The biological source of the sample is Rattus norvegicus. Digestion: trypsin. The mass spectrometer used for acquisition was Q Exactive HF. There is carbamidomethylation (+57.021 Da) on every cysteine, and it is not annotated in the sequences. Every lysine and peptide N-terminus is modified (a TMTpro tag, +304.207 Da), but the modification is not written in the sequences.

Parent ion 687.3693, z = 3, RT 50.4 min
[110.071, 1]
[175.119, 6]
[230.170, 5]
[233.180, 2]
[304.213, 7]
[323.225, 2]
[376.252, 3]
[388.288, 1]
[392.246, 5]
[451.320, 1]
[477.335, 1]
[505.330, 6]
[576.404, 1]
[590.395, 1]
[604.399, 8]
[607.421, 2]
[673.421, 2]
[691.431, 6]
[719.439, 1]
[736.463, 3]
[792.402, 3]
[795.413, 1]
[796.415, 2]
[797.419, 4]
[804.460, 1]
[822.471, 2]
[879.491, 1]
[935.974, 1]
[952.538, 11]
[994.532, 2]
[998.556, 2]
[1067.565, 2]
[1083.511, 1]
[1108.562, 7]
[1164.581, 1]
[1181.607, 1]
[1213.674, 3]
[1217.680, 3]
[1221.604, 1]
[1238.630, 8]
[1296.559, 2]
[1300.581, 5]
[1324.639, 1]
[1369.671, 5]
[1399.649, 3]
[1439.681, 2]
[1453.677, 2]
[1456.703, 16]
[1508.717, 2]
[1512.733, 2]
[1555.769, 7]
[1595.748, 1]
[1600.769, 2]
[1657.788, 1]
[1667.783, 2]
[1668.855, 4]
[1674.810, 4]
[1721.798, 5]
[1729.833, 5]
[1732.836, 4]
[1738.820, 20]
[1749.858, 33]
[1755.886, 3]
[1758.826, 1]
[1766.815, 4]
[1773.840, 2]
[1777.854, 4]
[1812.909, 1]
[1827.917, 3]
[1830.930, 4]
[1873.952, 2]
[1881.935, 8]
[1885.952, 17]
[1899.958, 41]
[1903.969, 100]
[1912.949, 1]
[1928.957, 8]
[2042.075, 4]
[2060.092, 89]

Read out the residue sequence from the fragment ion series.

The precursor ion at m/z 687.3693 carries charge 3+, so its neutral mass is 2059.086 Da.

y ladder from the C-terminus, baseline water + proton = 19.018:
y1 175.119: +156.101 = R
y2 607.421: +432.302 = K(+304.21)
y3 736.463: +129.042 = E
y5 952.538: +216.075 = a mass that would fit D + T, or E + S
y6 1067.565: +115.027 = D
y7 1181.607: +114.042 = N
y8 1238.630: +57.023 = G
y9 1369.671: +131.041 = M
y10 1456.703: +87.032 = S
y11 1555.769: +99.066 = V
y12 1668.855: +113.086 = L/I
Last y ion to MH+: 391.24 = S with the terminal +304.21

The b series goes from the N-terminus, and its starting value is a proton (1.007):
b1 392.246: +391.239 = S with the terminal +304.21
b2 505.330: +113.084 = L/I
b3 604.399: +99.069 = V
b4 691.431: +87.032 = S
b5 822.471: +131.040 = M
b6 879.491: +57.020 = G
b8 1108.562: +229.071 = a mass that would fit D + N
b10 1324.639: +216.077 = a mass that would fit D + T, or E + S
b11 1453.677: +129.038 = E
From the final b ion to the whole peptide (MH+ minus water): 588.41 = a mass that would fit K(+304.21) + R

Reading, N- to C-terminus: SLVSMGND{216.077}EKR (unresolved stretches are given as masses). Read L as L or I.

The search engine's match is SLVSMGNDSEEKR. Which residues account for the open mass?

The gap of 216.077 is SE, calculated 216.075.
The peptide's calculated mass is 2059.086 Da.

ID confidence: firm
Peak labels:
ion	m/z
y1	175.119
y2 2+	304.213
b1	392.246
a2	477.335
b2	505.330
a3	576.404
y2-NH3	590.395
b3	604.399
y2	607.421
b4-H2O	673.421
b4	691.431
y3-NH3	719.439
y3	736.463
b5-H2O	804.460
b5	822.471
b6	879.491
y5	952.538
y6	1067.565
b8	1108.562
y7-NH3	1164.581
y7	1181.607
y8-NH3	1221.604
y8	1238.630
b10	1324.639
y9	1369.671
y10-NH3	1439.681
b11	1453.677
y10	1456.703
y11	1555.769
y12	1668.855
prec	2060.092